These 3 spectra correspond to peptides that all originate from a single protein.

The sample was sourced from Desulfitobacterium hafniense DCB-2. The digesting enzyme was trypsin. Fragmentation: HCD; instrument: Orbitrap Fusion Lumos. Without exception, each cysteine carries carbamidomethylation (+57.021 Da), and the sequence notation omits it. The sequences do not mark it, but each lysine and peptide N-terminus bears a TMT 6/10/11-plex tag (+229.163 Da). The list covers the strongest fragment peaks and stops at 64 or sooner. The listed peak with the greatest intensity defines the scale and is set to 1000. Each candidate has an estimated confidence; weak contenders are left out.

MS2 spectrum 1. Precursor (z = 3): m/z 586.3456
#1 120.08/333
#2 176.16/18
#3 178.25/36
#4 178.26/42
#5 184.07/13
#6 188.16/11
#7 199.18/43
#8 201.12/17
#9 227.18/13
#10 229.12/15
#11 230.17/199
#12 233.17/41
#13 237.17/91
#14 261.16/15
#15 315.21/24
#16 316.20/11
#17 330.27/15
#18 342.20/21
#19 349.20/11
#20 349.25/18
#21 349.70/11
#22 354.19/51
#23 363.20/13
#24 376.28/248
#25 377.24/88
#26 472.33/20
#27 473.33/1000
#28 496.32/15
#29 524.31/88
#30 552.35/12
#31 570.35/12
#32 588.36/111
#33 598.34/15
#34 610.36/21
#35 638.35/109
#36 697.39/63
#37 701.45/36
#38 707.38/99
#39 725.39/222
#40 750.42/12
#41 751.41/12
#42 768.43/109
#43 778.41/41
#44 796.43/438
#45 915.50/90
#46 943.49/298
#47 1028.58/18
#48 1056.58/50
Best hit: FFNSAFLIDPK - 99%
Marked peaks: 376.28 (y1+), 473.33 (y2+), 237.17 (y2++), 588.36 (y3+), 701.45 (y4+), 377.24 (b1+), 524.31 (b2+), 638.35 (b3+), 725.39 (b4+), 796.43 (b5+), 943.49 (b6+), 1056.58 (b7+), 570.35 (y3-H2O+), 707.38 (b4-H2O+), 778.41 (b5-H2O+), 349.25 (a1+), 496.32 (a2+), 610.36 (a3+), 697.39 (a4+), 768.43 (a5+), 915.50 (a6+), 1028.58 (a7+), 199.18 (int. LI-CO), 201.12 (int. ID-CO), 227.18 (int. LI), 229.12 (int. ID), 233.17 (int. FL-CO), 261.16 (int. FL), 342.20 (int. LID), 120.08 (imm(F)), 230.17 (whole tag)

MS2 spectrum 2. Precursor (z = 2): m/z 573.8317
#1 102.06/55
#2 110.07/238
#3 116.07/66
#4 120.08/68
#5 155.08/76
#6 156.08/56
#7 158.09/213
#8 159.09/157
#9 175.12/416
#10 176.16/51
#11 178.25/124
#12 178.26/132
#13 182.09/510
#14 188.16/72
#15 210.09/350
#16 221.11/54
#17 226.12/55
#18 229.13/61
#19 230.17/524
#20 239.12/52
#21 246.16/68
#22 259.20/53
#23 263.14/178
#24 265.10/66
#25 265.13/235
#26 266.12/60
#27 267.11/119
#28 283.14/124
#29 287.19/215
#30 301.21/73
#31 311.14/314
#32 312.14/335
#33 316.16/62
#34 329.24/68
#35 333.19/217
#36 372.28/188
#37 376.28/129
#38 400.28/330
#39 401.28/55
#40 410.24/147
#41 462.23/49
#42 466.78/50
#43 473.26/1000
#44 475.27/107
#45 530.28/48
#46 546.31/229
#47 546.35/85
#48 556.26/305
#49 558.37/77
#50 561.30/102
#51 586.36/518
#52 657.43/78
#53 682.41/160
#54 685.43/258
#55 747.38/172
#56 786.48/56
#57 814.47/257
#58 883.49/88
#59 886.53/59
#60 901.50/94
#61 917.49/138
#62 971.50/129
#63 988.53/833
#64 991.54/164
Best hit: GIWVESAR - 99%
Marked peaks: 175.12 (y1+), 246.16 (y2+), 333.19 (y3+), 462.23 (y4+), 561.30 (y5+), 747.38 (y6+), 287.19 (b1+), 400.28 (b2+), 586.36 (b3+), 685.43 (b4+), 814.47 (b5+), 901.50 (b6+), 158.09 (y1-NH3+), 229.13 (y2-NH3+), 316.16 (y3-NH3+), 883.49 (b6-H2O+), 259.20 (a1+), 372.28 (a2+), 558.37 (a3+), 657.43 (a4+), 786.48 (a5+), 102.06 (imm(E)), 159.09 (imm(W)), 230.17 (whole tag)

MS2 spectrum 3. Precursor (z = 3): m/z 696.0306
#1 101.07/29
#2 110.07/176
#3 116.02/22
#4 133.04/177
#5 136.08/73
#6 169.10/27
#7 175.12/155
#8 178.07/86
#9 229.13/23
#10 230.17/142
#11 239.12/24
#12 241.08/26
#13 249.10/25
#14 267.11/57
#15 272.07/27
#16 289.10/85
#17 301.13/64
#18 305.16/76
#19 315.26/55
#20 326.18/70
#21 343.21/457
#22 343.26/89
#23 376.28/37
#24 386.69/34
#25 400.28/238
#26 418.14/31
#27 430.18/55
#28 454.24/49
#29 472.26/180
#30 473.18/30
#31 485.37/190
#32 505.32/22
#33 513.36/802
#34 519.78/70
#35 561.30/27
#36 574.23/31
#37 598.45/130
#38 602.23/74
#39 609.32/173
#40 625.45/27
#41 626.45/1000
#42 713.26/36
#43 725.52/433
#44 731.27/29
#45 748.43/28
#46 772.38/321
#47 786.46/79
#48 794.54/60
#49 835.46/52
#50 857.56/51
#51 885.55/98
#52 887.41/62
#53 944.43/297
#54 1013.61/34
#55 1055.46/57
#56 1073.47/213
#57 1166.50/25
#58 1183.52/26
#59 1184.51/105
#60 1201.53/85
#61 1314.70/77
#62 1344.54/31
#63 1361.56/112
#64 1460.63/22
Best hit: IGLLVCQEGDYHEPAR - 99%
Marked peaks: 175.12 (y1+), 343.21 (y3+), 472.26 (y4+), 609.32 (y5+), 305.16 (y5++), 772.38 (y6+), 386.69 (y6++), 887.41 (y7+), 944.43 (y8+), 1073.47 (y9+), 1201.53 (y10+), 1361.56 (y11+), 1460.63 (y12+), 343.26 (b1+), 400.28 (b2+), 513.36 (b3+), 626.45 (b4+), 725.52 (b5+), 885.55 (b6+), 1013.61 (b7+), 1314.70 (b10+), 229.13 (y2-NH3+), 326.18 (y3-NH3+), 454.24 (y4-H2O+), 1055.46 (y9-H2O+), 1183.52 (y10-H2O+), 1184.51 (y10-NH3+), 1344.54 (y11-NH3+), 315.26 (a1+), 485.37 (a3+), 598.45 (a4+), 857.56 (a6+), 169.10 (int. PA), 239.12 (int. HE-CO), 249.10 (int. HE-H2O), 267.11 (int. HE), 289.10 (int. CQ), 301.13 (int. YH), 418.14 (int. CQE), 430.18 (int. YHE), 473.18 (int. GDYH), 101.07 (imm(Q)), 110.07 (imm(H)), 133.04 (imm(C(cam))), 136.08 (imm(Y)), 230.17 (whole tag)

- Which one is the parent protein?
  Nitrilase/cyanide hydratase and apolipoprotein N-acyltransferase (Dhaf_0304, B8G0V2).

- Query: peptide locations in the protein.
  FFNSAFLIDPK (114-124), IGLLVCQEGDYHEPAR (174-189), GIWVESAR (346-353).

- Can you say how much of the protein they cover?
  Out of 356 residues, 35; that is 10%.